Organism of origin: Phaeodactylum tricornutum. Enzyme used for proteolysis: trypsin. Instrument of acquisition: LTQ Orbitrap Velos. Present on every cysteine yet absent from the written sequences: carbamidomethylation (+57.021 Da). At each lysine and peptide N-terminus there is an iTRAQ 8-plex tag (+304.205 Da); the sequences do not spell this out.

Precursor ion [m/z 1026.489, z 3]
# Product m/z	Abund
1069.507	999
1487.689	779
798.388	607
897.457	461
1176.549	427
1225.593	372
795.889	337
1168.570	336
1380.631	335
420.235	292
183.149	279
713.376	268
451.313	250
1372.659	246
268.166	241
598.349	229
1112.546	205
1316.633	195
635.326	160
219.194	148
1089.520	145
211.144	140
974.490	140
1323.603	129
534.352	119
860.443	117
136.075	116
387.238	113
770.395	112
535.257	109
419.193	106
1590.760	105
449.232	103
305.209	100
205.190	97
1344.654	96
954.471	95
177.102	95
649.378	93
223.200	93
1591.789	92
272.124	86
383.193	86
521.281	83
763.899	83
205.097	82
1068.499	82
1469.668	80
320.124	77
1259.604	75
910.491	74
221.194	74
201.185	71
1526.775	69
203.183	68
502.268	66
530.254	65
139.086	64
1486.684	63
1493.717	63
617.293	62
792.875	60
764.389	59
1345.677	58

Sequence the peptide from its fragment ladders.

Precursor record: m/z 1026.489 | charge 3+ | neutral mass 3076.445 Da.

The y-ion series, read from the C-terminus, with a start of 19.018 (water plus a proton):
y1 451.313: +432.295 = K(+304.21)
y2 598.349: +147.036 = M(+15.99)
y3 713.376: +115.027 = D
y4 860.443: +147.067 = F
y5 974.490: +114.047 = N
y6 1089.520: +115.030 = D
y7 1176.549: +87.029 = S
y8 1323.603: +147.054 = F
y9 1380.631: +57.028 = G
y10 1493.717: +113.086 = L/I
y11 1590.760: +97.043 = P
From: last y ion; to: whole peptide (MH+); difference: 1486.69 = an unresolved gap

b ladder, read from the N-terminal end, beginning with a proton (1.007):
b1 420.235: +419.228 = maybe D, after taking off the terminal +304.21
b2 521.281: +101.046 = T
b? 635.326: +114.045 = maybe N, or G + G
b? 798.388: +163.062 = Y
b? 897.457: +99.069 = V
b? 954.471: +57.014 = G
b? 1069.507: +115.036 = D
b? 1168.570: +99.063 = V
b? 1225.593: +57.023 = G
b? 1372.659: +147.066 = F
b? 1487.689: +115.030 = D

Sequence with mass gaps: [419.228 Da]T[114.045 Da]YVGDVGFDPLGFSDNFDM(+15.99)K. I and L are not distinguished.

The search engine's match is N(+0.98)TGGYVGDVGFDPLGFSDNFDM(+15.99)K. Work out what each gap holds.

- (+304.21)-N(+0.98): calculated 419.232, observed 419.228
- GG: calculated 114.043, observed 114.045
The whole peptide comes to 3076.459 Da, against 3076.445 measured.

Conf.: near certain
Fragment assignments:
y1 451.313
y2 598.349
y3 713.376
y4 860.443
y5 974.490
y6 1089.520
y7 1176.549
y8 1323.603
y9 1380.631
y10 1493.717
y11 1590.760
y11^2+ 795.889
b1 420.235
b2 521.281
b4 635.326
b5 798.388
b6 897.457
b7 954.471
b8 1069.507
b9 1168.570
b10 1225.593
b11 1372.659
b12 1487.689
y2-CH4SO 534.352
y3-CH4SO 649.378
y5-CH4SO 910.491
y7-CH4SO 1112.546
y8-CH4SO 1259.604
y9-CH4SO 1316.633
y11-CH4SO 1526.775
b12-H2O 1469.668
a5 770.395
internal-GF-CO 177.102
internal-PL-CO 183.149
internal-GF 205.097
internal-PL 211.144
internal-PLG 268.166
internal-VGD 272.124
internal-GFD 320.124
internal-DPLG 383.193
internal-DVGF 419.193
internal-PLGFSD 617.293
imm. Y 136.075
intact tag 305.209